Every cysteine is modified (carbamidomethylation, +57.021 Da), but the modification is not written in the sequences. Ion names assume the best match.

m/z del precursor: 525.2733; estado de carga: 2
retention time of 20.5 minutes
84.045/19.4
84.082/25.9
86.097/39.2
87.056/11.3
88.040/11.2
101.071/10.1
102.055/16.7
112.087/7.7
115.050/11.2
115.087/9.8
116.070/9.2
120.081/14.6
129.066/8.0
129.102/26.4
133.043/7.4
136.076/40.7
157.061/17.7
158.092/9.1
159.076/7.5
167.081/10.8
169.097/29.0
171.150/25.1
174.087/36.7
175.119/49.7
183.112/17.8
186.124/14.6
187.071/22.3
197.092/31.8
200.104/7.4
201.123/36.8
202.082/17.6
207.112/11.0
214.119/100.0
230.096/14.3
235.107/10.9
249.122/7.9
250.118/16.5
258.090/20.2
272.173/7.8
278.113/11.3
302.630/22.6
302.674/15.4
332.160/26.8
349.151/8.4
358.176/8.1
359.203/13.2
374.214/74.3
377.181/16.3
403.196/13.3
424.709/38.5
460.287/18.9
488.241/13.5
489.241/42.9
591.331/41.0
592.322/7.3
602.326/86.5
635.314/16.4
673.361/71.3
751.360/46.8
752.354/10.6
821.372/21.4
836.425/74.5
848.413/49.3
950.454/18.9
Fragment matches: y1 +R at 175.119, y3 +AQ at 374.214, y4 +D at 489.241, y5 +L at 602.326, y6 +A at 673.361, y7 +Y at 836.425, b2 +VN at 214.119, b3 +Y at 377.181, y1-17 at 158.092, b2-17 at 197.092, a2 at 186.124, int. DA-28 at 159.076, int. DA at 187.071, int. AQ at 200.104, int. YA-28 at 207.112, int. YA at 235.107, int. NY-28 at 250.118, int. NY at 278.113, int. NYA at 349.151, immonium Q-17 at 84.045, immonium L/I at 86.097, immonium N at 87.056, immonium D at 88.040, immonium Q at 101.071, immonium R-17 at 112.087, immonium Y at 136.076
Rank 1: VNYALDAQR [99%]
Modified residues: none
Theoretical neutral mass: 1048.5302 Da
Explained intensity: 52%
Bonds covered: 6 of 8
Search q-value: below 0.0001
Protein: Eukaryotic translation initiation factor 3 subunit L (EmuJ_001123900, A0A068YJM6)
Residues whose order the peaks leave open: V1-N2, A7-Q8

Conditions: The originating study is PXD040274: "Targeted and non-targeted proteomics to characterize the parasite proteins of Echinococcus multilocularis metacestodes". Taxonomy: Echinococcus multilocularis. Experimental condition: material: metacestode vesicle tissue; method: nanoLC C18, Q Exactive, data-dependent label-free. Digestion of the proteins employed trypsin. Fragmentation used: HCD.